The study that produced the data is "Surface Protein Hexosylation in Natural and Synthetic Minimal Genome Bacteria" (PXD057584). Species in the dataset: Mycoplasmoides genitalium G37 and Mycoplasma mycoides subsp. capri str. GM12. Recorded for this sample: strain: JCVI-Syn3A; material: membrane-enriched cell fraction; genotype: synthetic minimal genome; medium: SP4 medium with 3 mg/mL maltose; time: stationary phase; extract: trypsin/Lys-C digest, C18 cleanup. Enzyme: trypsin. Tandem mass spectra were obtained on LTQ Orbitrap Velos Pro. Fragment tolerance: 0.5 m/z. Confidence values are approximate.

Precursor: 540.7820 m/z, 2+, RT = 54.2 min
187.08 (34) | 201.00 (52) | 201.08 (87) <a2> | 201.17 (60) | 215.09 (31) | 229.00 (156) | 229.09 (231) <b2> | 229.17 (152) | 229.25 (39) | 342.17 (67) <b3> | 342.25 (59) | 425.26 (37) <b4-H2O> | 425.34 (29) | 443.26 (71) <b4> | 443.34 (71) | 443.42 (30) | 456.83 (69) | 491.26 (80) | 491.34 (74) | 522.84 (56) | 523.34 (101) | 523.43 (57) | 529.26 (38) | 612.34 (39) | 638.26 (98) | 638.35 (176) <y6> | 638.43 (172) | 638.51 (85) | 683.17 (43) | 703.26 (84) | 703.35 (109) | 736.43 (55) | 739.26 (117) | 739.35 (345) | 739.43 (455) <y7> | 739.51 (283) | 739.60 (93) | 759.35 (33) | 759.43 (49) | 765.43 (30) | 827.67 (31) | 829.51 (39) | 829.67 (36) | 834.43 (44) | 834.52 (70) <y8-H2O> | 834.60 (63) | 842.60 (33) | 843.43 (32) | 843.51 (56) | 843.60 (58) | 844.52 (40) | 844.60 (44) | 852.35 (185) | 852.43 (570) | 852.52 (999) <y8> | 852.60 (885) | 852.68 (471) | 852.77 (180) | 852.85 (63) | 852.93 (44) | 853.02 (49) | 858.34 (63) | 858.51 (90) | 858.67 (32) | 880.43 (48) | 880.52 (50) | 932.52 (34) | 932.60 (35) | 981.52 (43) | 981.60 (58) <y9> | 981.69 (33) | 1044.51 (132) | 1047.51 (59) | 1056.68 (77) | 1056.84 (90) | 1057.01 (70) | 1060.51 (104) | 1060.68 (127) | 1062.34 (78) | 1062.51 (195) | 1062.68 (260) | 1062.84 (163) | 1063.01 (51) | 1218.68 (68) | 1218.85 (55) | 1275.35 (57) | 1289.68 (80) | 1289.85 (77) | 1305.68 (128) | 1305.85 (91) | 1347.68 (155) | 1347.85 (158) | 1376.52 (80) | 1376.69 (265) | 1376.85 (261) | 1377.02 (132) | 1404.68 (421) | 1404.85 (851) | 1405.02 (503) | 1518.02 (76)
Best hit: VELTFTGGEK (90%)
Elemental formula: C48H77N11O17
Monoisotopic mass: 1079.5499 Da
Precursor mass error: -0.4 ppm
Share of listed intensity explained: 17%
Backbone bonds with an ion: 4 of 9
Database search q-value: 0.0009